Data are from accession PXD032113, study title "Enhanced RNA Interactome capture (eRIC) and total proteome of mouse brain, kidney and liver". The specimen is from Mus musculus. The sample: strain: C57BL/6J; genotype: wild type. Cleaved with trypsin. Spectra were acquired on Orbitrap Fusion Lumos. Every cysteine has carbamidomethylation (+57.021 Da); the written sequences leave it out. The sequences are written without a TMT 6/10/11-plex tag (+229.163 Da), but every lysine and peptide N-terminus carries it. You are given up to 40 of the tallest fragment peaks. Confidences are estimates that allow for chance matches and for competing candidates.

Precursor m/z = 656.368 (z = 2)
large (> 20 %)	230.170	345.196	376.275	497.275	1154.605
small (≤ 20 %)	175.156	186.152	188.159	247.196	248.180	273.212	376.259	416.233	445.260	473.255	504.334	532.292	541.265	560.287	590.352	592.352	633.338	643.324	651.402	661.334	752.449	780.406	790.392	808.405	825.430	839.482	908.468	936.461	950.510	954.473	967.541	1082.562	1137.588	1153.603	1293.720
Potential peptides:
- DQSTFQK [0.99]
Theoretical neutral mass: 1310.7236 Da
Matched intensity: 53%
Cleavages seen: 6 of 6
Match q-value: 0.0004
Protein match: FAST kinase domain-containing protein 4 (Tbrg4, Q91YM4)
Residues whose order the peaks leave open: none
Assignments: tag ion at 230.170, b1 at 345.196, y1 at 376.275, a2 at 445.260, b2 at 473.255, y2 at 504.334, a3 at 532.292, b3 at 560.287, a4 at 633.338, b4-H2O at 643.324, y3 at 651.402, b4 at 661.334, y4 at 752.449, a5 at 780.406, b5-H2O at 790.392, b5 at 808.405, y5 at 839.482, a6 at 908.468, b6 at 936.461, y6-NH3 at 950.510, y6 at 967.541